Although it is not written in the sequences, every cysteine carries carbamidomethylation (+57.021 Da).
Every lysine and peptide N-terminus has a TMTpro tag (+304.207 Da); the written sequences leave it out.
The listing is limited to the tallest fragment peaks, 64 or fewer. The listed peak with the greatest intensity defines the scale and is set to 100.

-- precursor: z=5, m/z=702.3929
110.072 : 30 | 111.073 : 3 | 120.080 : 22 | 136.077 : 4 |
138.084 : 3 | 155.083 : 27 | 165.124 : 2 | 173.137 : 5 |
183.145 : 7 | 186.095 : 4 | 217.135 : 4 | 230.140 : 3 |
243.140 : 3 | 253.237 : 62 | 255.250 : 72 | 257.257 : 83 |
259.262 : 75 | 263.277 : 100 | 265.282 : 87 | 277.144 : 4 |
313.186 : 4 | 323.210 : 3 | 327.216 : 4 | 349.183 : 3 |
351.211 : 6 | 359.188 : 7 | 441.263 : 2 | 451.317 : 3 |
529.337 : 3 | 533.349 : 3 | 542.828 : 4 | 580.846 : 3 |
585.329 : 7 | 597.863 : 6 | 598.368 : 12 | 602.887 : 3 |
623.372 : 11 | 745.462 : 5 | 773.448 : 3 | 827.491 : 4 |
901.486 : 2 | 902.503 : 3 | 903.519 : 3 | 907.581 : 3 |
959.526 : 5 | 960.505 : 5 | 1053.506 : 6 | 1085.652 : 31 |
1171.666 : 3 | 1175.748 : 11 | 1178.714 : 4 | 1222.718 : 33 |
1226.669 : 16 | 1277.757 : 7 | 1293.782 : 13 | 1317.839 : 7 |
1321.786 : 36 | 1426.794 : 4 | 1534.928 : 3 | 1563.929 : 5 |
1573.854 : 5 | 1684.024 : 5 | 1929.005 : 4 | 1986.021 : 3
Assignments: y1 at 451.317 | y5 at 773.448 | y6 at 902.503 | y7 at 959.526 | y9^2+ at 585.329 | y10 at 1226.669 | y12 at 1426.794 | y13 at 1573.854 | b4 at 1085.652 | b5 at 1222.718 | b6 at 1321.786 | b6^3+ at 441.263 | y16-NH3 at 1929.005 | a6 at 1293.782 | imm H at 110.072 | imm F at 120.080 | imm Y at 136.077
Match: YKGQHVPGSPFQFTVGPLGEGGAHK 0.90
Molecular formula: C143[13C]21H250N36[15N]6O42; Monoisotopic mass: 3506.9244 Da; Mass error: +1.0 ppm; Matched intensity: 24%; Cleavages seen: 11 of 24

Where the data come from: Material from Cricetulus griseus was analysed. The sample: run type: fraction series; strain: CHO-K1 GS; material: cells; extract: tryptic peptides, high pH reversed-phase fraction; fraction: fraction 4. Digestion: trypsin. Spectrometer: timsTOF Pro.